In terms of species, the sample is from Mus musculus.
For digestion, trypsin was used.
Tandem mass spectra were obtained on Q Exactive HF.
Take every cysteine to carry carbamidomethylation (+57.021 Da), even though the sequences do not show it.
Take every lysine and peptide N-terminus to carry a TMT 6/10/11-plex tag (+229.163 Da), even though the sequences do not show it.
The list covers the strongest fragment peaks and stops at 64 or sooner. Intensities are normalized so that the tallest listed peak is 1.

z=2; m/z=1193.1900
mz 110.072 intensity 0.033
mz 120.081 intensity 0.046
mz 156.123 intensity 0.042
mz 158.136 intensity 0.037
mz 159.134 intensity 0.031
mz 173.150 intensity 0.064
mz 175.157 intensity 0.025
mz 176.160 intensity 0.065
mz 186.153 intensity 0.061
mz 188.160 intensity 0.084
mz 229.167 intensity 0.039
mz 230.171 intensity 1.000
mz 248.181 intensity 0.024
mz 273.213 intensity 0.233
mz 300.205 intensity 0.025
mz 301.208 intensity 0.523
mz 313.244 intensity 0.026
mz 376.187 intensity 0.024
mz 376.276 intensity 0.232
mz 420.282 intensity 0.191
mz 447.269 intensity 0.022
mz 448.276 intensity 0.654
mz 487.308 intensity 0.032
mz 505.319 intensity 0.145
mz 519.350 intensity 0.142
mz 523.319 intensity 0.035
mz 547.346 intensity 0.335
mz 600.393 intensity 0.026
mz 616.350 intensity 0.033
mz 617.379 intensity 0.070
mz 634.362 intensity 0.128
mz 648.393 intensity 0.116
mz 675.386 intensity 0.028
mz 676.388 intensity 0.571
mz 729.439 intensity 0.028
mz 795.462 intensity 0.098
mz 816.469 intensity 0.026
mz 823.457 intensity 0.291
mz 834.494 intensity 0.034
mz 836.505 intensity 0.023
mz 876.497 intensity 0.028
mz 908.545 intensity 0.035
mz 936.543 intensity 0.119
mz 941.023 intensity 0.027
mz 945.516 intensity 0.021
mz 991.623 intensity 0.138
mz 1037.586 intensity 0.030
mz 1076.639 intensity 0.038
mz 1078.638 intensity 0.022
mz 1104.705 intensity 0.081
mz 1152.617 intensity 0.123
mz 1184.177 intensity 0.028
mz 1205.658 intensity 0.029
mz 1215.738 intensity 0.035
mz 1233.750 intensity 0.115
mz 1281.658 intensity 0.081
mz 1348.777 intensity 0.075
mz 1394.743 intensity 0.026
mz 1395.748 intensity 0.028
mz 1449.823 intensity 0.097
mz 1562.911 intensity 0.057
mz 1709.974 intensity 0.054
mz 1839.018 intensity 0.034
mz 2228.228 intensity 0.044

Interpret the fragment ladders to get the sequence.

The neutral mass calculated from the precursor m/z 1193.1900 and charge 2+ is 2384.365 Da.

y ladder, starting at 19.018 for water plus a proton, read from the C-terminus:
y1 376.276: +357.258 = K(+229.16)
y2 505.319: +129.043 = E
y3 634.362: +129.043 = E
y4 991.623: +357.261 = K(+229.16)
y5 1104.705: +113.082 = L/I
y6 1233.750: +129.045 = E
y7 1348.777: +115.027 = D
y8 1449.823: +101.046 = T
y9 1562.911: +113.088 = L/I
y10 1709.974: +147.063 = F
y11 1839.018: +129.044 = E
Remainder from the last y ion to MH+: 546.35 = an open gap

b-ion series, N-terminus onward, starting at 1.007 (a proton):
b1 301.208: +300.201 = A with the terminal +229.16
b2 448.276: +147.068 = F
b3 547.346: +99.070 = V
b4 676.388: +129.042 = E
b5 823.457: +147.069 = F
b6 936.543: +113.086 = L/I
b7 1037.586: +101.043 = T
b8 1152.617: +115.031 = D
b9 1281.658: +129.041 = E
b10 1394.743: +113.085 = L/I

The matched peptide is AFVEFLTDEIKEEK, calculated mass 2384.345 Da. The ladders do not distinguish L from I.

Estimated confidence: 0.99
What each peak is:
y1+	376.276
y2+	505.319
y3+	634.362
y4+	991.623
y5+	1104.705
y6+	1233.750
y7+	1348.777
y8+	1449.823
y9+	1562.911
y10+	1709.974
y11+	1839.018
b1+	301.208
b2+	448.276
b3+	547.346
b4+	676.388
b5+	823.457
b6+	936.543
b7+	1037.586
b8+	1152.617
b9+	1281.658
b10+	1394.743
b11++	876.497
b12++	941.023
y2-H2O+	487.308
y3-H2O+	616.350
y6-H2O+	1215.738
a1+	273.213
a2+	420.282
a3+	519.350
a4+	648.393
a5+	795.462
a6+	908.545
parent-H2O++	1184.177
int. FVE	376.187
int. EIK	600.393
int. EIKE	729.439
imm(F)	120.081
whole tag	230.171
b10+ M+1	1395.748